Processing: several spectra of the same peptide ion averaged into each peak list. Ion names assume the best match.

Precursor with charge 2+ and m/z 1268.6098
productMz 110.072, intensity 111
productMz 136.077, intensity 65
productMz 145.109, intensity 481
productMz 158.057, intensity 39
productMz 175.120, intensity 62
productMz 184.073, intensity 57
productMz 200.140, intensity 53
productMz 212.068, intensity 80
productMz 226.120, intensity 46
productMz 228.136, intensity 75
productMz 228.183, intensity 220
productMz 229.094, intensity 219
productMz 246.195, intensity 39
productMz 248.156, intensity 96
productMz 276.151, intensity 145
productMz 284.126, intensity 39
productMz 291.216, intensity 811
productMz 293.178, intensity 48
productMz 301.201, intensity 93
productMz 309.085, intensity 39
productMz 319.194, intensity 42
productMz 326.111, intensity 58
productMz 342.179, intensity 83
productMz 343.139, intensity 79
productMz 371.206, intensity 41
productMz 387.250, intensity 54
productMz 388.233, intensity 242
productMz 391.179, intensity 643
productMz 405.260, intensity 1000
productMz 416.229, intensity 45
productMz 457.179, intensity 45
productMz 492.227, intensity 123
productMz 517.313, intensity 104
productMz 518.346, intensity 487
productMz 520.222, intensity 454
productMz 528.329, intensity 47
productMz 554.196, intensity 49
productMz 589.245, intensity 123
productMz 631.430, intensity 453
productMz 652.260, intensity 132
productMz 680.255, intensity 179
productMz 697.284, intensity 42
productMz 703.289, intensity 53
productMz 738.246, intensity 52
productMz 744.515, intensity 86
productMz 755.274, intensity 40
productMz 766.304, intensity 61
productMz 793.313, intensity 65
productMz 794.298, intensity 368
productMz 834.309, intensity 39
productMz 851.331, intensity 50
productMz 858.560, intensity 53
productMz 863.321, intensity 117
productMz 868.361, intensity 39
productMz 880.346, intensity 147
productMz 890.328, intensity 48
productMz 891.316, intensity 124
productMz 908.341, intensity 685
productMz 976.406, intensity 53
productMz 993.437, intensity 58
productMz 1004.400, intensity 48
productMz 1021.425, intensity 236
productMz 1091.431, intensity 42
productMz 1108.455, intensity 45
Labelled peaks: intact tag = 145.109; internal NI-CO = 200.140; internal NI = 228.136; internal NN = 229.094; a1 = 248.156; b1 = 276.151; y1 = 291.216; internal NNI = 342.179; internal NNN = 343.139; y2-H2O = 387.250; y2-NH3 = 388.233; b2 = 391.179; y2 = 405.260; internal NNNN = 457.179; a3 = 492.227; y3 = 518.346; b3 = 520.222; y4 = 631.430; a4 = 652.260; b4 = 680.255; y5 = 744.515; a5 = 766.304; b5 = 794.298; y6 = 858.560; a6 = 880.346; b6-H2O = 890.328; b6-NH3 = 891.316; b6 = 908.341; a7 = 993.437; b7-NH3 = 1004.400; b7 = 1021.425; b8-NH3 = 1091.431; b8 = 1108.455
Assignment: [iTRAQ4plex]-MDEC[Carbamidomethyl]NNISNNNNNNILINK[iTRAQ4plex], probability 99%
Mods: an iTRAQ 4-plex tag on the N-terminus, carbamidomethylation on C4 and an iTRAQ 4-plex tag on K19 | Molecular formula: C96[13C]6H170N32[15N]2O37S2 | Calculated mass: 2535.2050 Da | Intensity explained: 80% | Backbone bonds with an ion: 14 of 18 | Order not fixed by the main ion series: none

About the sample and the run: The biological material was derived from Plasmodium falciparum. Fragmentation was carried out by HCD.